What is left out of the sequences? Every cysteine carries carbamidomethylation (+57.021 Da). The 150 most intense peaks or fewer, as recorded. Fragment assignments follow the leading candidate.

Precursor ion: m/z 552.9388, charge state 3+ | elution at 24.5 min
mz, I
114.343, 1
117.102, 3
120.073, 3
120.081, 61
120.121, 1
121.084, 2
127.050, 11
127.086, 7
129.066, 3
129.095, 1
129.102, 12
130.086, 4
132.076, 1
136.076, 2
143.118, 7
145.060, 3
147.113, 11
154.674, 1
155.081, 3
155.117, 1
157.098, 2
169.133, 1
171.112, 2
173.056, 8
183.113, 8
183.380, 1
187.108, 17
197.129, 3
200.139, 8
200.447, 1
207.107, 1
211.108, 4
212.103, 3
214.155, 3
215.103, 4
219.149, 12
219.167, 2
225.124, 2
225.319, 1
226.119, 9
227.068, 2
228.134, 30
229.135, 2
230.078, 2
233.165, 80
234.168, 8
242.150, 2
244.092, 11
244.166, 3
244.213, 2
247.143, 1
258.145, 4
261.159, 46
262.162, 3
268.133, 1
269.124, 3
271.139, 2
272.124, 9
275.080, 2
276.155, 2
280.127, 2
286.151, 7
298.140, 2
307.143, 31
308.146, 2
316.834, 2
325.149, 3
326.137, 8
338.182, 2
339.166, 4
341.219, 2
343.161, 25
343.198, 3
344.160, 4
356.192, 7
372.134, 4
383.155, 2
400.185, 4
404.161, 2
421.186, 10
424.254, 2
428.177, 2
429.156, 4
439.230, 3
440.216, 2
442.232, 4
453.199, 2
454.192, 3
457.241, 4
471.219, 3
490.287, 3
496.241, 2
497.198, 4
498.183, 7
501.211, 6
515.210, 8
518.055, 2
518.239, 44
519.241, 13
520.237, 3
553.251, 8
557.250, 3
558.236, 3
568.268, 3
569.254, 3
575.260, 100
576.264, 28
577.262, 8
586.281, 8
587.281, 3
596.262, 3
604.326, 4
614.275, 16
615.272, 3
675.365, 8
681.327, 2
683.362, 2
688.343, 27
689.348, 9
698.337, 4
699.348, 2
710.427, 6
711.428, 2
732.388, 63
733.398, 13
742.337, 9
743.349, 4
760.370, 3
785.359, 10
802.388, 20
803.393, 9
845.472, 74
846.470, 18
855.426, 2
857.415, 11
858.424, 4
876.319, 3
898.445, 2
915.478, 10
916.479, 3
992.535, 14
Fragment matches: [(575.26, "y5"), (518.24, "y4"), (307.14, "y2"), (576.26, "y5 isotope"), (688.34, "y6"), (343.16, "DVQ internal"), (802.39, "y7"), (614.28, "b6"), (519.24, "y4 isotope"), (129.10, "y1-H2O"), (147.11, "y1"), (915.48, "y8"), (785.36, "y7-NH3"), (421.19, "y3"), (272.12, "b3"), (742.34, "b7"), (689.35, "y6 isotope"), (803.39, "y7 isotope"), (577.26, "y5 2nd isotope"), (173.06, "b2"), (586.28, "a6"), (515.21, "b5"), (356.19, "QLN internal"), (498.18, "b5-NH3"), (501.21, "y4-NH3"), (400.19, "b4"), (130.09, "y1-NH3"), (429.16, "GPNC internal"), (372.13, "PNC internal"), (497.20, "b5-H2O"), (442.23, "VQDV internal"), (558.24, "y5-NH3"), (587.28, "a6 isotope"), (916.48, "y8 isotope"), (596.26, "b6-H2O"), (471.22, "QDVQ internal"), (269.12, "GPN internal"), (145.06, "a2"), (855.43, "b8"), (404.16, "y3-NH3"), (898.45, "y8-NH3"), (308.15, "y2 isotope"), (383.16, "b4-NH3"), (341.22, "VQL internal")]
Putative peptide: GDVQDVQLNIGPNCK 0.99
Molecular formula: C68H113N21O25S; Monoisotopic mass: 1655.7937 Da; Error: +0.5 ppm; Share of listed intensity explained: 41%; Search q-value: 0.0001; From protein: Urease accessory protein UreH (BB413_01500, A0A083YEY5); Measured neutral mass: 1655.795 Da
Apparently also in the isolation window: IFIGANTLEK/2 at m/z 553.32, with b2 261.16, y2 276.16, y4 490.29, y5 604.33, y6 675.37, y7 732.39, y8 845.47, y9 992.54

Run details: Sample details: organism: Helicobacter pylori. Proteolysis: trypsin.